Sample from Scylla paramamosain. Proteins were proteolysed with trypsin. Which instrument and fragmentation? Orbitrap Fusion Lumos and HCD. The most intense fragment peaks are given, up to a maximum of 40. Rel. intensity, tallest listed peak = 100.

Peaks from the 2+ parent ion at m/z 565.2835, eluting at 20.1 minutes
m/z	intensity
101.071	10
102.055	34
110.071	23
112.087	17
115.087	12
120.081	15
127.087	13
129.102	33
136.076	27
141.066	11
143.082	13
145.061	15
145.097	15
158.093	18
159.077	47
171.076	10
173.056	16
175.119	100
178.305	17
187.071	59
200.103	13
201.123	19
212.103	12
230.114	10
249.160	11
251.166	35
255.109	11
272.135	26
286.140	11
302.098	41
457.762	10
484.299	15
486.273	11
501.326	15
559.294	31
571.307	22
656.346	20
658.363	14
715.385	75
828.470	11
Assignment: DADIGVAQANR, 99%
PTMs: none
Share of listed intensity explained: 51%
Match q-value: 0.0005
Measured neutral mass: 1128.552 Da
Peak assignments:
175.119 y1
559.294 y5
658.363 y6
715.385 y7
828.470 y8
187.071 b2
302.098 b3
158.093 y1-NH3
272.135 y2-NH3
159.077 a2
200.103 internal AQ
286.140 internal DIG
101.071 immonium Q
112.087 immonium R-NH3